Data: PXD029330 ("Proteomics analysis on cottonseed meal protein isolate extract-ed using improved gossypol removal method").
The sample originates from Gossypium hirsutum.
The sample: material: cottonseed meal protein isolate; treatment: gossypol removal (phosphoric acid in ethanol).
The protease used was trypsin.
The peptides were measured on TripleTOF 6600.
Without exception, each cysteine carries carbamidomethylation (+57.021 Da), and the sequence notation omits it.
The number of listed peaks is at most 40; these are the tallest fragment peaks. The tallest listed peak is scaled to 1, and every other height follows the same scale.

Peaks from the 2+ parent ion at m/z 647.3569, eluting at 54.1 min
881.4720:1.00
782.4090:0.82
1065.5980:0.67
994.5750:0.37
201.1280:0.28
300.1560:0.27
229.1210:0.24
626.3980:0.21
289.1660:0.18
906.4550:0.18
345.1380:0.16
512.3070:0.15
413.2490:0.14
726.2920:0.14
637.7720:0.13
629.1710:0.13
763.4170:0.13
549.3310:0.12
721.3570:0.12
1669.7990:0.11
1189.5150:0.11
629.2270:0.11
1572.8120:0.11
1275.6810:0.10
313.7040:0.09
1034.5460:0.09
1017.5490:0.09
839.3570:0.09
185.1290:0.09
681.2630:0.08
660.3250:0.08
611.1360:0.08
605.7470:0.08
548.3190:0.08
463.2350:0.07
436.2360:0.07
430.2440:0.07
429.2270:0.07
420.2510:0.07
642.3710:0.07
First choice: DIALVSFQSVSK
Reliability: 90%
Mods: none | Molecular formula: C58H96N14O19 | Calculated monoisotopic mass: 1292.6976 Da | Matched intensity: 51% | Bonds covered: 5 of 11 | Neutral mass: 1292.699 Da | Order taken from the database: D1-I2, S6-Q8, S9-K12
Fragment annotation: 185.1290 internal IA; 229.1210 b2; 300.1560 b3; 420.2510 y4; 512.3070 b5; 782.4090 y7; 881.4720 y8; 994.5750 y9; 1065.5980 y10